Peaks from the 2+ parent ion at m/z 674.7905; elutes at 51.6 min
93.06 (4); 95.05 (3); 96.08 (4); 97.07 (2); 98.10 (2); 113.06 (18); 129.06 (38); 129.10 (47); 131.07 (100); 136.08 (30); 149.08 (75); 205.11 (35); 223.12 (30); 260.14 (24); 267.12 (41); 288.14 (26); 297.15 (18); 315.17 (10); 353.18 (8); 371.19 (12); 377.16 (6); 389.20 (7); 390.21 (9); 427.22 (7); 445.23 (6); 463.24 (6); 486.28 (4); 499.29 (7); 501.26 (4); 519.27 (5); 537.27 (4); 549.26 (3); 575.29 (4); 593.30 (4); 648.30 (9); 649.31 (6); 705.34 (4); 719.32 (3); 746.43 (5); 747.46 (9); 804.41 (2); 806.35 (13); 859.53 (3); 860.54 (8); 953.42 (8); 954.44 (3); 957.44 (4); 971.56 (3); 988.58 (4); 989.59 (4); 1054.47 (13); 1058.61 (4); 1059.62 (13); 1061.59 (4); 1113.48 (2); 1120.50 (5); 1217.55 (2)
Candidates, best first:
#1 MYTFSDNIDDK - very high, 99%
Modifications: none; Intensity explained: 22%; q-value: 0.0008; Measured neutral mass: 1347.566 Da; Order not fixed by the main ion series: D6-I8, D9-K11
Explained peaks:
93.06 (4) (?); 95.05 (3) (?); 96.08 (4) (?); 97.07 (2) (?); 98.10 (2) (?); 113.06 (18) (?); 129.06 (38) (?); 129.10 (47) (y1-H2O); 131.07 (100) (?); 136.08 (30) (imm. Y); 149.08 (75) (?); 205.11 (35) (?); 223.12 (30) (?); 260.14 (24) (?); 267.12 (41) (a2); 288.14 (26) (?); 297.15 (18) (?); 315.17 (10) (?); 353.18 (8) (?); 371.19 (12) (?); 377.16 (6) (y3); 389.20 (7) (?); 390.21 (9) (?); 427.22 (7) (?); 445.23 (6) (?); 463.24 (6) (?); 486.28 (4) (?); 499.29 (7) (?); 501.26 (4) (?); 519.27 (5) (?); 537.27 (4) (?); 549.26 (3) (?); 575.29 (4) (?); 593.30 (4) (?); 648.30 (9) (?); 649.31 (6) (?); 705.34 (4) (?); 719.32 (3) (y6); 746.43 (5) (?); 747.46 (9) (?); 804.41 (2) (?); 806.35 (13) (y7); 859.53 (3) (?); 860.54 (8) (?); 953.42 (8) (y8); 954.44 (3) (?); 957.44 (4) (?); 971.56 (3) (?); 988.58 (4) (?); 989.59 (4) (?); 1054.47 (13) (y9); 1058.61 (4) (?); 1059.62 (13) (?); 1061.59 (4) (?); 1113.48 (2) (?); 1120.50 (5) (?); 1217.55 (2) (y10)

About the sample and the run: The sample originates from Plasmodium falciparum 3D7. Formaldehyde cross-linked ring-stage parasites, nuclear chromatin sonicated, anti-HA immunoprecipitation of dCas9-3HA, on-bead trypsin/LysC digestion, C18 StageTip desalting; nanoLC-MS/MS data-dependent label-free on Q Exactive HF-X. Sample conditions: strain: 3D7. The digestion used trypsin. Fragmentation was carried out by HCD, with Q Exactive HF-X as the instrument.